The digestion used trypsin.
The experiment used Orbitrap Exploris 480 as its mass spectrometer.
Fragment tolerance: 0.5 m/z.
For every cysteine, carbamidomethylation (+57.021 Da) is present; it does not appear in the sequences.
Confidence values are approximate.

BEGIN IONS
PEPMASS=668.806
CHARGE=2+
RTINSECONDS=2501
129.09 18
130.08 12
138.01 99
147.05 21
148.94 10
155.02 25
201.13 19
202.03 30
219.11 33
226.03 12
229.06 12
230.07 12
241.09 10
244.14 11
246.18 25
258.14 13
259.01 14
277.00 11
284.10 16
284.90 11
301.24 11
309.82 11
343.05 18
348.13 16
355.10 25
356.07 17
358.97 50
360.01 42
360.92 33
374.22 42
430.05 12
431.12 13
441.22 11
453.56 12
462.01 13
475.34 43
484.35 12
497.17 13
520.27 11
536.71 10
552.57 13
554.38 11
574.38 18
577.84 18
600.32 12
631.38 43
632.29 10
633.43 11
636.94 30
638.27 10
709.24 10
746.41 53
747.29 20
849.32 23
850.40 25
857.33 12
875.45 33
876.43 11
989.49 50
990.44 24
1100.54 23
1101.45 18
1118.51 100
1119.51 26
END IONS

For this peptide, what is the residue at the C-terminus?
Lysine, K.

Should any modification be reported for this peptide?
Yes, oxidation on M2.

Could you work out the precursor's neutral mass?
1335.597 Da = 2 × (m/z − 1.00728).

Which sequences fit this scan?
AM[Oxidation]ENEDGVTGAVK
Assignment confidence: very high
Lower-ranked matches: n/a

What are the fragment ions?
129.09 = y1-H2O, 147.05 = y1, 201.13 = b2-H2O, 219.11 = b2, 246.18 = y2, 348.13 = b3, 374.22 = y4, 475.34 = y5, 574.38 = y6, 631.38 = y7, 632.29 = y7 13C, 633.43 = y12++, 746.41 = y8, 747.29 = y8 13C, 875.45 = y9, 876.43 = y9 13C, 989.49 = y10, 990.44 = y10 13C, 1100.54 = y11-H2O, 1101.45 = y11-H2O 13C, 1118.51 = y11, 1119.51 = y11 13C

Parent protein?
sterol 3beta-glucosyltransferase (LOC101258756, A0A3Q7HJ64), residues 595 to 607; it is shared, with other genes numbering 3.

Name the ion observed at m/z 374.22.
The peak at m/z 374.22 is the ion y4, which here means the last 4 residues (GAVK), charge 1+.

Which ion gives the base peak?
The peak at m/z 1118.51 is y11: the last 11 residues (ENEDGVTGAVK), charge 1+.

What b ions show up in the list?
b2 and b3.